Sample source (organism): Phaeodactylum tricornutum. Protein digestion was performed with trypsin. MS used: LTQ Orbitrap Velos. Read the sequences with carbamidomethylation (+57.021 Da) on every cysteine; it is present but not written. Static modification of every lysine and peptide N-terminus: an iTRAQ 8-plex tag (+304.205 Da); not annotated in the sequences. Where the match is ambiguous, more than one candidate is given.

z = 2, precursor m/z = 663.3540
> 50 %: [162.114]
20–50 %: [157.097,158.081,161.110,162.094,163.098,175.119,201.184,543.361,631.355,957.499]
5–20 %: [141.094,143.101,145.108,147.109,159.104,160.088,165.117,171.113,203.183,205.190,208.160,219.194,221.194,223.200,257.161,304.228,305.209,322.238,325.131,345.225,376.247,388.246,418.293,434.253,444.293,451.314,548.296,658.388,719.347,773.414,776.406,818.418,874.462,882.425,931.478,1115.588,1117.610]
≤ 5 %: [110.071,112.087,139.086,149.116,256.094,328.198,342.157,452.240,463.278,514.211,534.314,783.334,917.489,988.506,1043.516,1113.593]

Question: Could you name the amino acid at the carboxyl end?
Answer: R (arginine).

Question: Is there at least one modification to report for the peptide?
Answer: Yes. To report: oxidation on M1.

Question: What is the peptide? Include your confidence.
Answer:
1. M(ox)TDDVVAVR 99%

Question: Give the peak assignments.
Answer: 112.087 is imm. R-17; 175.119 is y1; 257.161 is y2-17; 328.198 is y3-17; 345.225 is y3; 444.293 is y4; 543.361 is y5; 631.355 is precursor-64^2+; 658.388 is y6; 719.347 is b4-64; 773.414 is y7; 818.418 is b5-64; 874.462 is y8; 882.425 is b5; 917.489 is b6-64

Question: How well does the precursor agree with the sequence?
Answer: The m/z should be 663.3555 in theory, so the error is -2.2 ppm.

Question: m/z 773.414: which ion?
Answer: Identity of m/z 773.414: y7 - the last 7 residues (DDVVAVR), charge 1+.

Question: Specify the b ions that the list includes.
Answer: b5.